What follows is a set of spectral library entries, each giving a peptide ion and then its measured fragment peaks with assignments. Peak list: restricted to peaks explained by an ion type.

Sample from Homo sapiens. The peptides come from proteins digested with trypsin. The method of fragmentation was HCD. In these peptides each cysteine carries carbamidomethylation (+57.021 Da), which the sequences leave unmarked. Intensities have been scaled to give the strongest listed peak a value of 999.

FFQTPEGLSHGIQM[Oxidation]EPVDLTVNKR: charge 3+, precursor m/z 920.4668
212.103[136] (internal QT-H2O)
230.113[150] (internal QT)
267.149[568] (a2)
276.133[149] (internal FQ)
295.144[301] (b2)
377.182[79] (internal FQT)
417.257[57] (y3)
423.202[318] (b3)
506.240[104] (b4-H2O)
521.308[165] (y9++)
524.249[185] (b4)
617.374[99] (y5)
730.458[349] (y6)
845.484[188] (y7)
876.951[105] (y15++)
914.455[62] (precursor-H2O+++)
914.795[132] (precursor-NH3+++)
1005.533[125] (y18++)
1041.607[503] (y9)
1070.051[60] (y19++)
1086.572[394] (y20-CH4SO++)
1109.569[97] (y20-H2O++)
1118.573[999] (y20++)
1169.099[348] (y21++)
1224.626[185] (y22-NH3++)
1233.127[71] (y22++)
1233.632[142] (y22++ isotope)
1317.677[94] (y11)
1445.731[64] (y12)
Posterior probability: 0.99